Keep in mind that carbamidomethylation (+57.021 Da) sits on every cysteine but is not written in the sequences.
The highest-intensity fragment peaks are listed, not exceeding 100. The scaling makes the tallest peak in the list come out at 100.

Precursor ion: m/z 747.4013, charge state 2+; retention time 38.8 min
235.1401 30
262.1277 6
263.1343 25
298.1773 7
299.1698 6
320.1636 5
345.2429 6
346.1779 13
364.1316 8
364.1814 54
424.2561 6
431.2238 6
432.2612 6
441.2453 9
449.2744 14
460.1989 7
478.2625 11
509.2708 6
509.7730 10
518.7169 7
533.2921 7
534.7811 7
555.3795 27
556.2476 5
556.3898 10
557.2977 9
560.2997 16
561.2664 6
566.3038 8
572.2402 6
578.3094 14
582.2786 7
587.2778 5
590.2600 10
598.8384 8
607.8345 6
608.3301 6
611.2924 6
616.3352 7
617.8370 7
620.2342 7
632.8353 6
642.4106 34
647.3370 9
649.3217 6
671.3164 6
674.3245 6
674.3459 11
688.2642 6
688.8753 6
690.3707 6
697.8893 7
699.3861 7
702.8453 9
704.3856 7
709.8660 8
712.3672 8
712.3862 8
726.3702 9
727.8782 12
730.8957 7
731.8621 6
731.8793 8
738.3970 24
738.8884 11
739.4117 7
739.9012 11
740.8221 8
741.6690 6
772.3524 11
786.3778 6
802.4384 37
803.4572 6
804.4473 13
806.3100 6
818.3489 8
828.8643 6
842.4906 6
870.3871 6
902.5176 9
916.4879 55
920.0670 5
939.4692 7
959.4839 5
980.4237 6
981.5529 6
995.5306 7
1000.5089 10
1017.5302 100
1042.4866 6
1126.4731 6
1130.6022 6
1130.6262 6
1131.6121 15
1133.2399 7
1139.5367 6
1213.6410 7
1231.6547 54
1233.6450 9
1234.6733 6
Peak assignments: 345.2429 -> y3 +VVK, 555.3795 -> y5 +PL, 642.4106 -> y6 +S, 802.4384 -> y7 +C, 916.4879 -> y8 +N, 1017.5302 -> y9 +T, 509.2708 -> y9(2+), 1130.6262 -> y10 +I, 1231.6547 -> y11 +T, 616.3352 -> y11(2+), 263.1343 -> b2 +YV, 364.1814 -> b3 +T, 578.3094 -> b5 +IT, 1000.5089 -> y9-NH3, 557.2977 -> y10-NH3(2+), 1213.6410 -> y11-H2O, 346.1779 -> b3-H2O, 560.2997 -> b5-H2O, 674.3459 -> b6-H2O, 235.1401 -> a2, 738.3970 -> parent-H2O(2+), 738.8884 -> parent-NH3(2+)
Call: YVTITNCSPLVVK
Match probability: 0.99
Lower-ranked matches: none
Theoretical neutral mass: 1492.7960 Da | Backbone bonds with an ion: 8 of 12 | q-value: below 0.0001 | Neutral mass: 1492.788 Da | Order not shown by the fragments: Y1-V2, P9-L10, V11-K13

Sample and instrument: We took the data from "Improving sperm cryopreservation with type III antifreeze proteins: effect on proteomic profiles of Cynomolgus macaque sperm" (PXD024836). Recorded for this sample: organism: Macaca fascicularis; material: sperm. The enzyme used for digestion was trypsin. The mass spectrometer used for acquisition was timsTOF Pro.